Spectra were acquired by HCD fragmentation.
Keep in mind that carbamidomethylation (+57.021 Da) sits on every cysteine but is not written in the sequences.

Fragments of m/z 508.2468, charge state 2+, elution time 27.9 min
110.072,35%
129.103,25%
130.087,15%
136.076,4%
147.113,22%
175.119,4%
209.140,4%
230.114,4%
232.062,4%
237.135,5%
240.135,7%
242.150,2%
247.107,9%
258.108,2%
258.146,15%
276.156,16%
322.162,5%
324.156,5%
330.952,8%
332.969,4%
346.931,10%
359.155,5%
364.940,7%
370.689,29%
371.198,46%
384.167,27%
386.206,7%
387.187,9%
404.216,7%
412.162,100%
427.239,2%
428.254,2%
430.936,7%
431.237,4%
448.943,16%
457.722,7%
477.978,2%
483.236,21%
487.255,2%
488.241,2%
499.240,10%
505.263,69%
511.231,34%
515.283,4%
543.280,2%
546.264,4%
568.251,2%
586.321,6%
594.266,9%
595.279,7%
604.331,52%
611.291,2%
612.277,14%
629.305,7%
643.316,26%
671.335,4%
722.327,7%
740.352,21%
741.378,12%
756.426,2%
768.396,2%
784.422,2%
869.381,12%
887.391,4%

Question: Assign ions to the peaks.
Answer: 147.113 y_1, 276.156 y_2, 404.216 y_3, 505.263 y_4, 604.331 y_5, 371.198 y_6++, 412.162 b_3, 511.231 b_4, 612.277 b_5, 869.381 b_7, 129.103 y_1-H2O, 130.087 y_1-NH3, 258.146 y_2-H2O, 386.206 y_3-H2O, 387.187 y_3-NH3, 487.255 y_4-H2O, 488.241 y_4-NH3, 586.321 y_5-H2O, 594.266 b_5-H2O, 722.327 b_6-H2O, 247.107 a_2, 384.167 a_3, 483.236 a_4, 499.240 prec-H2O++, 209.140 int. HV-CO, 230.114 int. TQ, 237.135 int. HV, 258.108 int. QE, 359.155 int. TQE, 110.072 imm H, 136.076 imm Y

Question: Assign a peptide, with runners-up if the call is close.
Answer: {"[-17.0265]-QYHVTQEK": "near certain"}

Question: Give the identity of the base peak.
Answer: m/z 412.162 = b_3; the first 3 residues (QYH), charge 1+.